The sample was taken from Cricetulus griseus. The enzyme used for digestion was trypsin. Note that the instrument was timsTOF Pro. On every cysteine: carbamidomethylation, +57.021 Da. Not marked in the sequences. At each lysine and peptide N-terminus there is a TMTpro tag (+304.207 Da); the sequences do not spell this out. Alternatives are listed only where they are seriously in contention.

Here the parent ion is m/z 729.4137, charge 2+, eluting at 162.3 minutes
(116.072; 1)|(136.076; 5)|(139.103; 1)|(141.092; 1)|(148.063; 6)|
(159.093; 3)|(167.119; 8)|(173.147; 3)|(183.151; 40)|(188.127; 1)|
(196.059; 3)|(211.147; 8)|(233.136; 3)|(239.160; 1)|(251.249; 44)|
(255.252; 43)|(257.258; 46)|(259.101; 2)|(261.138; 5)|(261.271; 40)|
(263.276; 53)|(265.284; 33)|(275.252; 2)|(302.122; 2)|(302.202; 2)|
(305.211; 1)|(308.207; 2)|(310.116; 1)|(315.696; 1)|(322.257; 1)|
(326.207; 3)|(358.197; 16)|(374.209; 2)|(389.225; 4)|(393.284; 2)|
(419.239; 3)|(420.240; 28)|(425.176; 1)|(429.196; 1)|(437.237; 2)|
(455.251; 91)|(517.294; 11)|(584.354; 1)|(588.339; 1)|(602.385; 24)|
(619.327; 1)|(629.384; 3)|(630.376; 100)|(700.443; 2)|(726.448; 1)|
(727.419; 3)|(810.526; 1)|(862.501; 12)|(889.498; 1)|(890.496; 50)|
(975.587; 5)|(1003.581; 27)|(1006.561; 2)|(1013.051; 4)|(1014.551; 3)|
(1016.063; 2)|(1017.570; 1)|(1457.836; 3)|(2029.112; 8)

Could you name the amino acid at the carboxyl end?
Glutamate, written E.

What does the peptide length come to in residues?
Number of residues: 10.

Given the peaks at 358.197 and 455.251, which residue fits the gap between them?
The distance between the peaks is 97.054, which fits the residue mass of proline (P), 97.053.

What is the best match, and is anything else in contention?
DPIPYLPPLE (99%)

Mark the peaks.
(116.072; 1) [?]|(136.076; 5) [imm(Y)]|(139.103; 1) [?]|(141.092; 1) [?]|(148.063; 6) [y1]|
(159.093; 3) [?]|(167.119; 8) [?]|(173.147; 3) [?]|(183.151; 40) [?]|(188.127; 1) [?]|
(196.059; 3) [?]|(211.147; 8) [?]|(233.136; 3) [?]|(239.160; 1) [?]|(251.249; 44) [?]|
(255.252; 43) [?]|(257.258; 46) [?]|(259.101; 2) [?]|(261.138; 5) [?]|(261.271; 40) [?]|
(263.276; 53) [?]|(265.284; 33) [?]|(275.252; 2) [?]|(302.122; 2) [?]|(302.202; 2) [?]|
(305.211; 1) [?]|(308.207; 2) [?]|(310.116; 1) [?]|(315.696; 1) [?]|(322.257; 1) [?]|
(326.207; 3) [?]|(358.197; 16) [y3]|(374.209; 2) [internal IPY]|(389.225; 4) [?]|(393.284; 2) [?]|
(419.239; 3) [?]|(420.240; 28) [b1]|(425.176; 1) [?]|(429.196; 1) [?]|(437.237; 2) [y4-H2O]|
(455.251; 91) [y4]|(517.294; 11) [b2]|(584.354; 1) [?]|(588.339; 1) [?]|(602.385; 24) [a3]|
(619.327; 1) [?]|(629.384; 3) [?]|(630.376; 100) [b3]|(700.443; 2) [?]|(726.448; 1) [?]|
(727.419; 3) [b4]|(810.526; 1) [?]|(862.501; 12) [a5]|(889.498; 1) [?]|(890.496; 50) [b5]|
(975.587; 5) [a6]|(1003.581; 27) [b6]|(1006.561; 2) [?]|(1013.051; 4) [?]|(1014.551; 3) [?]|
(1016.063; 2) [?]|(1017.570; 1) [?]|(1457.836; 3) [?]|(2029.112; 8) [?]

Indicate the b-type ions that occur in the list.
b1, b2, b3, b4, b5 and b6.

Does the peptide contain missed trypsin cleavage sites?
The peptide contains none.

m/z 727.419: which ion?
It is b4 at m/z 727.419: the first 4 residues (DPIP), charge 1+.